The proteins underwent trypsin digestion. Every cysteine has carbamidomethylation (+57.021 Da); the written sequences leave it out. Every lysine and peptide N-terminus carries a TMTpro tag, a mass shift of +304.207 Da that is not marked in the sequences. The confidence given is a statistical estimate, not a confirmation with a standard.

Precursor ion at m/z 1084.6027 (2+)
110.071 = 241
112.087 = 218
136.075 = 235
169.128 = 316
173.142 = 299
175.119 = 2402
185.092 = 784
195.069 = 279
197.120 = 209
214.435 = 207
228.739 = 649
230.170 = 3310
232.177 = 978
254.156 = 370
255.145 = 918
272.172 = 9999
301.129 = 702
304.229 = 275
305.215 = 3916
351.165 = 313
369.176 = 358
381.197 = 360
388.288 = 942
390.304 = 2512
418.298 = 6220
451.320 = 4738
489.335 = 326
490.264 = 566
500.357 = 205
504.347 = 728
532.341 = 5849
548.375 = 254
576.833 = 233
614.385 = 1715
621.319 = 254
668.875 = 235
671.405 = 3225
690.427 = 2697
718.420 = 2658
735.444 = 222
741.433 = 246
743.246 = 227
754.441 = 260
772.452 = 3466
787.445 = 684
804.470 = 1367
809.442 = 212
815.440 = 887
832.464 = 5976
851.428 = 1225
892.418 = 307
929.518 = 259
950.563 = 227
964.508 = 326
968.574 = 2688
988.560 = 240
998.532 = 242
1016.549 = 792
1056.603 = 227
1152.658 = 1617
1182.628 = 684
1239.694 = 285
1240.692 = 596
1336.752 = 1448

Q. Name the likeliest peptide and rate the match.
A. LNWNPSPSPVTGYK
Confidence: secure
Other possibilities: n/a

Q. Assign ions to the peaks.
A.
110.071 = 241 ?
112.087 = 218 ?
136.075 = 235 imm Y
169.128 = 316 ?
173.142 = 299 ?
175.119 = 2402 ?
185.092 = 784 int PS
195.069 = 279 ?
197.120 = 209 ?
214.435 = 207 ?
228.739 = 649 ?
230.170 = 3310 ?
232.177 = 978 ?
254.156 = 370 ?
255.145 = 918 ?
272.172 = 9999 ?
301.129 = 702 int NW
304.229 = 275 ?
305.215 = 3916 cleaved tag
351.165 = 313 ?
369.176 = 358 int PSPS
381.197 = 360 ?
388.288 = 942 ?
390.304 = 2512 a1
418.298 = 6220 b1
451.320 = 4738 y1
489.335 = 326 ?
490.264 = 566 ?
500.357 = 205 ?
504.347 = 728 a2
532.341 = 5849 b2
548.375 = 254 ?
576.833 = 233 y8 2+
614.385 = 1715 y2
621.319 = 254 ?
668.875 = 235 y10 2+
671.405 = 3225 y3
690.427 = 2697 a3
718.420 = 2658 b3
735.444 = 222 ?
741.433 = 246 ?
743.246 = 227 ?
754.441 = 260 y4-H2O
772.452 = 3466 y4
787.445 = 684 ?
804.470 = 1367 a4
809.442 = 212 ?
815.440 = 887 b4-NH3
832.464 = 5976 b4
851.428 = 1225 ?
892.418 = 307 ?
929.518 = 259 b5
950.563 = 227 y6-H2O
964.508 = 326 ?
968.574 = 2688 y6
988.560 = 240 a6
998.532 = 242 b6-H2O
1016.549 = 792 b6
1056.603 = 227 ?
1152.658 = 1617 y8
1182.628 = 684 b8-H2O
1239.694 = 285 y9
1240.692 = 596 ?
1336.752 = 1448 y10

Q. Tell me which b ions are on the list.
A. b1, b2, b3, b4, b5 and b6.

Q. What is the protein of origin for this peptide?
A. Collagen alpha-1(XII) chain (COL12A1, Q99715), residues 352 to 365.

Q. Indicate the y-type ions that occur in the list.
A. y1, y2, y3, y4, y6, y8, y9 and y10.

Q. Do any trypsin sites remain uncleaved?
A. Zero missed sites.